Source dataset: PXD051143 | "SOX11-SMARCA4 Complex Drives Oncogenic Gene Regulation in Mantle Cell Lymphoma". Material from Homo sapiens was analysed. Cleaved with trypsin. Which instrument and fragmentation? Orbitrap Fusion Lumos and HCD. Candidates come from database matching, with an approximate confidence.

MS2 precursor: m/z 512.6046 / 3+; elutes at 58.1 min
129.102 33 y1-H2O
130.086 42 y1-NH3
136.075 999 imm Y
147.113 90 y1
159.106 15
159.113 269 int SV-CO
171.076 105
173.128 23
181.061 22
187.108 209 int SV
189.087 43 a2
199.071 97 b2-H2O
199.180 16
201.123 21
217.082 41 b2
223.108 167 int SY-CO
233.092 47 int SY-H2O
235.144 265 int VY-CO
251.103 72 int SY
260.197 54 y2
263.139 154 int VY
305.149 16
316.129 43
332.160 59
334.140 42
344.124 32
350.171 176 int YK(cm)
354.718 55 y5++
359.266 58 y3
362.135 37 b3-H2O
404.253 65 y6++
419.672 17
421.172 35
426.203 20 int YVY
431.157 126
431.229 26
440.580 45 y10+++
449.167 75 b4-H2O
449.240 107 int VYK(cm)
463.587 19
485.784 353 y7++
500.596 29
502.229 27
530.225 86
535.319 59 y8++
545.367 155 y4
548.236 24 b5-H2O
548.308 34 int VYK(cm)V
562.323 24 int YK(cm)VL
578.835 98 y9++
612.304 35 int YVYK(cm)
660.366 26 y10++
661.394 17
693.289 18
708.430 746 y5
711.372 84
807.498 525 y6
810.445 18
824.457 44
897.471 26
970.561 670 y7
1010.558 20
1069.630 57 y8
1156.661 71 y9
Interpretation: ESYSVYVYK(cm)VLK
P(correct): 0.75
Runners-up: other - 0.25
Observed mass: 1534.792 Da